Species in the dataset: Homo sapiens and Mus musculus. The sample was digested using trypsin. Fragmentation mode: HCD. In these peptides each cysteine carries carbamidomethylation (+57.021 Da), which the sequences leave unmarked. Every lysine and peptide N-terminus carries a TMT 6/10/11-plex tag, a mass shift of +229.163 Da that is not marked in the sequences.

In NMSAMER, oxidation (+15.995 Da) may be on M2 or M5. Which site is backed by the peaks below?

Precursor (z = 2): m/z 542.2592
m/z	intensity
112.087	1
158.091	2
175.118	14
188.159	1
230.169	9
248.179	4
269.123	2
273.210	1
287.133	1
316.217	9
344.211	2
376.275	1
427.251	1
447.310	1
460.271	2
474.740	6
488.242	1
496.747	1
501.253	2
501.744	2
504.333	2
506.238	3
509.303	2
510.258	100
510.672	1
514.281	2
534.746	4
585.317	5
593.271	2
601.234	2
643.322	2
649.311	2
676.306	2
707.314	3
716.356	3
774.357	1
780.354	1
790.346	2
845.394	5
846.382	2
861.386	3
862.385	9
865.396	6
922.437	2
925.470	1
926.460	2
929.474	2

Agreement with y(4) at 506.238, y(5) at 593.271 and b(4) at 649.311 is found for M2 but not for M5. Position of the modification: M2. Written out: NM[Oxidation]SAMER.

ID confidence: confident
Matched peaks: 112.087: R-NH3 immonium, 158.091: y(1)-NH3, 175.118: y(1), 230.169: tag ion, 287.133: y(2)-NH3, 316.217: a(1), 344.211: b(1), 427.251: b(2)-CH4SO, 506.238: y(4), 510.258: p-CH4SO^2, 514.281: b(3)-CH4SO, 585.317: b(4)-CH4SO, 593.271: y(5), 649.311: b(4), 676.306: y(6)-CH4SO, 716.356: b(5)-CH4SO, 780.354: b(5), 845.394: b(6)-CH4SO